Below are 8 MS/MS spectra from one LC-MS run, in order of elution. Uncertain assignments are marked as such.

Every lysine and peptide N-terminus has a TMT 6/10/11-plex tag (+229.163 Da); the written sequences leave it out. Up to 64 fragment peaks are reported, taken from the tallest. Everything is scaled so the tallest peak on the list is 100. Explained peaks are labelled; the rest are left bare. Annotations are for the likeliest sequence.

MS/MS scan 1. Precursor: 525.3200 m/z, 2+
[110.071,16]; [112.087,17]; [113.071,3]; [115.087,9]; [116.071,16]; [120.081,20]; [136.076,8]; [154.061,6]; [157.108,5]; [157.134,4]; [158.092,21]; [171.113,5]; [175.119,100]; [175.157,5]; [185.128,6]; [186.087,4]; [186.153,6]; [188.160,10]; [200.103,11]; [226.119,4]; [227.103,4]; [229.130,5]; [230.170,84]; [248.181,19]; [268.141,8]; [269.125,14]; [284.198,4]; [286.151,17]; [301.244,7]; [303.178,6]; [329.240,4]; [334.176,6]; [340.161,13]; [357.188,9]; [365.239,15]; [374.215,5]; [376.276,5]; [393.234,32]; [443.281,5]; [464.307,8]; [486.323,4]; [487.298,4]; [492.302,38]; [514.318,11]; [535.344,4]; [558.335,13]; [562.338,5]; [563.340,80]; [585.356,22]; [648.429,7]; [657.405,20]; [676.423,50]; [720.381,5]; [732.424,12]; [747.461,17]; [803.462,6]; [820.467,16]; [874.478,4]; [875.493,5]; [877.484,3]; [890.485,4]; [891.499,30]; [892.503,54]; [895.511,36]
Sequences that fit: no confident match

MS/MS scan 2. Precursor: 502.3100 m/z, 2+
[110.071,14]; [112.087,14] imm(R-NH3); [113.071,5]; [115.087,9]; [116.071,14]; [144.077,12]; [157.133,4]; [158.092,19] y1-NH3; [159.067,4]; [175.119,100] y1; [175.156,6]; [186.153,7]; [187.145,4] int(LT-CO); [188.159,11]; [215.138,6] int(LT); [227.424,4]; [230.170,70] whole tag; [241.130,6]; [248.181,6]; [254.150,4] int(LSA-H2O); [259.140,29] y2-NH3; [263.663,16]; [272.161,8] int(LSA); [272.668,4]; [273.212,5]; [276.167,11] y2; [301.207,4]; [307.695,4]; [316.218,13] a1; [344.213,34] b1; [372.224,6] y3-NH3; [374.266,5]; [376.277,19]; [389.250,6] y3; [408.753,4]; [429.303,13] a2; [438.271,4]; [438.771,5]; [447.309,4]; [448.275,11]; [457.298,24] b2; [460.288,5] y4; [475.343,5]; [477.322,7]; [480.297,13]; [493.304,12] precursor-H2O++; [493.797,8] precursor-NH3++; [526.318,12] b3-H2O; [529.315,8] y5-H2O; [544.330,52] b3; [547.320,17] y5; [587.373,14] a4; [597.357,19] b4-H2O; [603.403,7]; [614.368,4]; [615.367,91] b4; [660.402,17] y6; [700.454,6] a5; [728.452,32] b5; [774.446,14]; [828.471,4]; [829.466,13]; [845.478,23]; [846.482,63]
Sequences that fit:
- NLSALTR (prob. 95%)
Intensity explained: 66%
Residues the ladder does not order: none

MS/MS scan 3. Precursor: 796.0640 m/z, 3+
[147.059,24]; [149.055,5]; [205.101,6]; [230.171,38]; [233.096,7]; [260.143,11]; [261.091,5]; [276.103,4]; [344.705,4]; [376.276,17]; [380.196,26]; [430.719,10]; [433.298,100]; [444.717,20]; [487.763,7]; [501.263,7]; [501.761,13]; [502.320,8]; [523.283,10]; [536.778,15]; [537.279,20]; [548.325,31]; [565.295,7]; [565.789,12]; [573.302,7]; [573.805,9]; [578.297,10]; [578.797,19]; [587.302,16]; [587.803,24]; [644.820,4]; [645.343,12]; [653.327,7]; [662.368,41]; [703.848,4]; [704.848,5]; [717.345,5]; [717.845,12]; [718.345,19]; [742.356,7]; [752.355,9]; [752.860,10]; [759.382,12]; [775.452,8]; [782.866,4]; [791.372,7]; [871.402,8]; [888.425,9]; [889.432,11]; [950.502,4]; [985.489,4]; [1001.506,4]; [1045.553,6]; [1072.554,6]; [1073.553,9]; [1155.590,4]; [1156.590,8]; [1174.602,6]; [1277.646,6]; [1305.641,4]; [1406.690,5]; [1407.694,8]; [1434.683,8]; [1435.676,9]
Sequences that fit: unidentified

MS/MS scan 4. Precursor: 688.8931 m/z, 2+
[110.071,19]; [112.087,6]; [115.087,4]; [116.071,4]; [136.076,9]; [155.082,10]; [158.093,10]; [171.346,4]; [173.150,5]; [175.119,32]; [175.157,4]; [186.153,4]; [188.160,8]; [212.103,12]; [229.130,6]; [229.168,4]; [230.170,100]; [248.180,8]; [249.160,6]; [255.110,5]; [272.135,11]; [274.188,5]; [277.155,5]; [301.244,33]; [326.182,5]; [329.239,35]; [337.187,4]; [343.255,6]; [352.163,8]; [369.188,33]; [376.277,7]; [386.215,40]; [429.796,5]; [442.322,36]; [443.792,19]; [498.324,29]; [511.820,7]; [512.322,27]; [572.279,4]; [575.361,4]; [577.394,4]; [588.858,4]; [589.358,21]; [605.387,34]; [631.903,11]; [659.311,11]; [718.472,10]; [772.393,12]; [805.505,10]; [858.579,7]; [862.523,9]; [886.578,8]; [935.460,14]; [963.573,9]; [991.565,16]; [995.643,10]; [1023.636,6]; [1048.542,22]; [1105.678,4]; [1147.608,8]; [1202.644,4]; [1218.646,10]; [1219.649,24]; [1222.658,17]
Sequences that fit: unidentified

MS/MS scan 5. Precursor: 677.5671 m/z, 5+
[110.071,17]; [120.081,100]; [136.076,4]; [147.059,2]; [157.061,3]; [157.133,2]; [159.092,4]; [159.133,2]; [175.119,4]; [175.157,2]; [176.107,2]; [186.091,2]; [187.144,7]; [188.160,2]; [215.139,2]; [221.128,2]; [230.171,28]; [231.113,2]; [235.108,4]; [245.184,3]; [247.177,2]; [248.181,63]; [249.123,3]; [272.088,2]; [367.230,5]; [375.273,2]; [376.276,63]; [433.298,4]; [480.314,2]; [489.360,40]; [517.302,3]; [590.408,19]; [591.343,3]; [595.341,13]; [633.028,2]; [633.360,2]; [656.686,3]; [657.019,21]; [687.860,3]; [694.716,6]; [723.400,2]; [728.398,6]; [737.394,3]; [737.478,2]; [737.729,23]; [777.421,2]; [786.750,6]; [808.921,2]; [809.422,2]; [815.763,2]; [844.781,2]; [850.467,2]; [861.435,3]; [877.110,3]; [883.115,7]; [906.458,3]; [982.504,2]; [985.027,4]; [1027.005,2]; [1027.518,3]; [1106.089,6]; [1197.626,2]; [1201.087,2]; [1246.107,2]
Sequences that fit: unidentified

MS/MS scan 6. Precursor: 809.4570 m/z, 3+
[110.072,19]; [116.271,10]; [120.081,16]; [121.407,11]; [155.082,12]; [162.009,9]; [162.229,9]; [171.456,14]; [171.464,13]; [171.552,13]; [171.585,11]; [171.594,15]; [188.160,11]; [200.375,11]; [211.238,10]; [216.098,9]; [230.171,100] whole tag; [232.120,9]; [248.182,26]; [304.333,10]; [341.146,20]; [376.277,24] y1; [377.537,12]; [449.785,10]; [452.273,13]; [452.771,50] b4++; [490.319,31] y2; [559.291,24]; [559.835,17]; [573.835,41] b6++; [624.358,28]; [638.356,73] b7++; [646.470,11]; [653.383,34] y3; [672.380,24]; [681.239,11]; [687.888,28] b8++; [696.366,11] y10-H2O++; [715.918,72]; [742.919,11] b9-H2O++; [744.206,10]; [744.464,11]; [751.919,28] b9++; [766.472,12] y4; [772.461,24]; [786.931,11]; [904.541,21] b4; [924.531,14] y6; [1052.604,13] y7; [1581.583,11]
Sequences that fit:
- MKADLEEVQSALYNK (prob. 99%)
Intensity explained: 47%
Residues the ladder does not order: M1-D4, L5-E6, S10-A11

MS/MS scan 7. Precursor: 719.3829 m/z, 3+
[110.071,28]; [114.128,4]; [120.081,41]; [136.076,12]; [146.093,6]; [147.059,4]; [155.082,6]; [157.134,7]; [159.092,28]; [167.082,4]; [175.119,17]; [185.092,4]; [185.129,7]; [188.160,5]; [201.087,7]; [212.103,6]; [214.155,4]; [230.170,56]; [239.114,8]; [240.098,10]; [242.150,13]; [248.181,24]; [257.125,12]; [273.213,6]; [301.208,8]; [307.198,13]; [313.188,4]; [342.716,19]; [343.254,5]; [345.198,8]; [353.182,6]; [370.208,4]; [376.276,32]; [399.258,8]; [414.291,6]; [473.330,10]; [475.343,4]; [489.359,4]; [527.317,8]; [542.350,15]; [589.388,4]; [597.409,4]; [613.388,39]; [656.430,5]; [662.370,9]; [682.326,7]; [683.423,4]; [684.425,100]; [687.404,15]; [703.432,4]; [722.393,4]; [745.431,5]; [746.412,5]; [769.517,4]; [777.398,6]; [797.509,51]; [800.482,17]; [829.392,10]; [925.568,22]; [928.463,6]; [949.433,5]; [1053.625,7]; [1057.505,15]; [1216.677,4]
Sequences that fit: unknown

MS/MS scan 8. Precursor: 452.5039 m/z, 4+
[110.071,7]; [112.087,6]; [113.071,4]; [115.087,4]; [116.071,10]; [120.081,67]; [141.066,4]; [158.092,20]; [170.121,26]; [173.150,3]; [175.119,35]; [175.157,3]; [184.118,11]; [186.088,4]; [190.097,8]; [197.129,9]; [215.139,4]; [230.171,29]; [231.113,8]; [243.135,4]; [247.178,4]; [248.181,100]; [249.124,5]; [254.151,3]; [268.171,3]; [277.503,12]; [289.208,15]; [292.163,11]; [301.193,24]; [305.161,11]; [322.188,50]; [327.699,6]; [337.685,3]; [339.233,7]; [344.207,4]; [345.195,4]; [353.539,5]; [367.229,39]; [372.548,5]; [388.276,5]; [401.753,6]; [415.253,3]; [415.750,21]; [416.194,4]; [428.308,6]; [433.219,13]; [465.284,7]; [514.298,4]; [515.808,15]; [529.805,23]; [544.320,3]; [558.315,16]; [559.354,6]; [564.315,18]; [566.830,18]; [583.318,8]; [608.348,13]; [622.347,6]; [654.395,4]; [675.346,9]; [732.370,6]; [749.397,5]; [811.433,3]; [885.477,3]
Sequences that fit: unknown

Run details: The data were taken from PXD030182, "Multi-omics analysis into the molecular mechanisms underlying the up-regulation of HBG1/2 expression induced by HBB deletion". This one is from Homo sapiens. FASP trypsin digestion, 6-plex TMT labelling, HPLC peptide fractionation, TiO2 phosphopeptide enrichment; nano-LC (EASY-nLC 1000) C18 gradient with formic acid/acetonitrile, Orbitrap Exploris 480, DDA top-15 HCD. Recorded for this sample: strain: HUDEP2; material: cells; mixed conditions: wild type and HBB knockout. Enzyme: trypsin. Fragmentation was done with HCD.